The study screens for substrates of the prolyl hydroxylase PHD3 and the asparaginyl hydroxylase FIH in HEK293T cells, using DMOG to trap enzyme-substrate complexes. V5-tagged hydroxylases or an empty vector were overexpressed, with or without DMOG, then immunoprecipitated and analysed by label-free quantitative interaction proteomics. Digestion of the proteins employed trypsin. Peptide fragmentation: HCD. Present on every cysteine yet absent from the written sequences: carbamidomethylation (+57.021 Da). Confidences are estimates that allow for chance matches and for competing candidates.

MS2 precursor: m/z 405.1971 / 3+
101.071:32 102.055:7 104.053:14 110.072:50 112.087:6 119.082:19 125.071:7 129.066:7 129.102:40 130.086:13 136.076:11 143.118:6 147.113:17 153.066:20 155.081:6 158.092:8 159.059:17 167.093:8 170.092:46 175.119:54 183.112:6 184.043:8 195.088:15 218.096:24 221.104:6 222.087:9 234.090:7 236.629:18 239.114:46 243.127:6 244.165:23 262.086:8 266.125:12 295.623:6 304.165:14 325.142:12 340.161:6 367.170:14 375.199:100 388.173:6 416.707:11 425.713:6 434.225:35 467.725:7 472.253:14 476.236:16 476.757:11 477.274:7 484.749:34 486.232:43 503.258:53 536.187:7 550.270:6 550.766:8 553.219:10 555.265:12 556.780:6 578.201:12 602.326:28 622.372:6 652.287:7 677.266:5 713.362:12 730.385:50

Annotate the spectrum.
y1 = 175.119 | y2 = 304.165 | y3 = 375.199 | y4 = 503.258 | y5 = 602.326 | y6 = 730.385 | y7(2+) = 434.225 | y8(2+) = 484.749 | y9(2+) = 550.270 | y1-NH3 = 158.092 | y4-NH3 = 486.232 | y4-H2O(2+) = 243.127 | y6-NH3 = 713.362 | y7-NH3(2+) = 425.713 | y8-NH3(2+) = 476.236 | b4-NH3(2+) = 234.090 | a2 = 218.096 | TH-H2O internal = 221.104 | TH internal = 239.114 | HQ internal = 266.125 | THQ internal = 367.170 | Q immonium = 101.071 | E immonium = 102.055 | M immonium = 104.053 | H immonium = 110.072 | R-NH3 immonium = 112.087

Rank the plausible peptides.
NMTHQVQAER
Match confidence: 0.99
Lower-ranked matches: none found

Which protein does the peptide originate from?
Serine/threonine-protein kinase greatwall (MASTL, Q96GX5), residues 73 to 82.

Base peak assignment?
The peak at m/z 375.199 belongs to y3, i.e. the last 3 residues (AER), charge 1+.

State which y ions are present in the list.
y1, y2, y3, y4, y5, y6, y7, y8 and y9.

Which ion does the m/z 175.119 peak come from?
The peak at m/z 175.119 is assigned to y1, which represents the last residue (R), charge 1+.